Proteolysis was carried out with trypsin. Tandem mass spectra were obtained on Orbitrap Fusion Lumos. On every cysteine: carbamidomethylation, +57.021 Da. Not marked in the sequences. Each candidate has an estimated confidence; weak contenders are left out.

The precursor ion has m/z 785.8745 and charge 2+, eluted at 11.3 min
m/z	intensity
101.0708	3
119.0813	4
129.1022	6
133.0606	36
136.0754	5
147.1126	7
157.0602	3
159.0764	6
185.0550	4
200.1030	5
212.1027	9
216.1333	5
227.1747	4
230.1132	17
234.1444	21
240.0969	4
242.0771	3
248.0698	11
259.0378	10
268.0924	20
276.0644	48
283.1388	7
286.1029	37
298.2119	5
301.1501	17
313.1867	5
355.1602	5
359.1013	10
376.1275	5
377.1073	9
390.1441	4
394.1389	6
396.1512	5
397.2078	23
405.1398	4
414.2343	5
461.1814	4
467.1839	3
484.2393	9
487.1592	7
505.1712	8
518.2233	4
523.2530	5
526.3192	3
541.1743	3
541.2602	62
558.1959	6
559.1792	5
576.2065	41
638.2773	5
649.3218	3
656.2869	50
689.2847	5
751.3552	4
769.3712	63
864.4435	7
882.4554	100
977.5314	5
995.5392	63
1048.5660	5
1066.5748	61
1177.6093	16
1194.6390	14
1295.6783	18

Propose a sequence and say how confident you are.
{"DCTQAILLDGSYSK": 0.99}

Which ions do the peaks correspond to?
882.4554 = y8; 769.3712 = y7; 995.5392 = y9; 541.2602 = y5; 1066.5748 = y10; 656.2869 = y6; 276.0644 = b2; 576.2065 = b5; 397.2078 = y3; 234.1444 = y2; 1295.6783 = y12; 230.1132 = internal TQ; 301.1501 = internal TQA; 1177.6093 = y11-17; 1194.6390 = y11; 248.0698 = a2; 359.1013 = b3-18; 212.1027 = internal TQ-18; 484.2393 = y4; 505.1712 = b4; 487.1592 = b4-18; 147.1126 = y1; 864.4435 = y8-18; 283.1388 = internal TQA-18; 129.1022 = y1-18; 558.1959 = b5-18; 689.2847 = b6; 559.1792 = b5-17; 298.2119 = internal AIL; 200.1030 = internal QA; 136.0754 = imm Y; 638.2773 = y6-18; 313.1867 = internal QAI; 977.5314 = y9-18; 414.2343 = internal TQAI; 1048.5660 = y10-18; 523.2530 = y5-18; 216.1333 = y2-18; 751.3552 = y7-18; 227.1747 = internal IL; 461.1814 = internal CTQA; 390.1441 = internal CTQ; 101.0708 = imm Q